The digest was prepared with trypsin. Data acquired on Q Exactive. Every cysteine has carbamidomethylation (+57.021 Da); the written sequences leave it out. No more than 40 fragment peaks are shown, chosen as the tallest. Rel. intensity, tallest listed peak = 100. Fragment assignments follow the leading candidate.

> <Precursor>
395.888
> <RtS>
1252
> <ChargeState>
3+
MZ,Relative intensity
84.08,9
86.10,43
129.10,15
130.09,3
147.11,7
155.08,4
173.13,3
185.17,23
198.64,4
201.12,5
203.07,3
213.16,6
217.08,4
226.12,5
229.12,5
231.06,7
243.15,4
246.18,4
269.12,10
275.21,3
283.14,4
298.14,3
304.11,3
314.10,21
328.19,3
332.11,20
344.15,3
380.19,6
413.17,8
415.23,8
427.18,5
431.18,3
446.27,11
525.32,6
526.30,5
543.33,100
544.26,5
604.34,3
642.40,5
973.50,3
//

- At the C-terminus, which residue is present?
  Lysine (K)

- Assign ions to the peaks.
  84.08: Imm-K-NH3
86.10: Imm-L/I
129.10: y1-H2O
130.09: y1-NH3
147.11: y1
155.08: internal-PG
173.13: internal-TV-CO
185.17: a2
201.12: internal-TV
203.07: internal-DD-CO
213.16: b2
217.08: internal-DT
229.12: internal-ID
231.06: internal-DD
243.15: internal-NK
269.12: internal-PGN
275.21: y2
314.10: internal-DDT-H2O
328.19: b3
332.11: internal-DDT
344.15: internal-IDD
431.18: internal-DDTV
446.27: y4
526.30: y5-NH3
543.33: y5
544.26: b5
642.40: y6
973.50: y9

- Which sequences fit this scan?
  VIDDTVPGNKK
Posterior probability: 99%

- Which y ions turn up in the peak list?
  y1, y2, y4, y5, y6 and y9.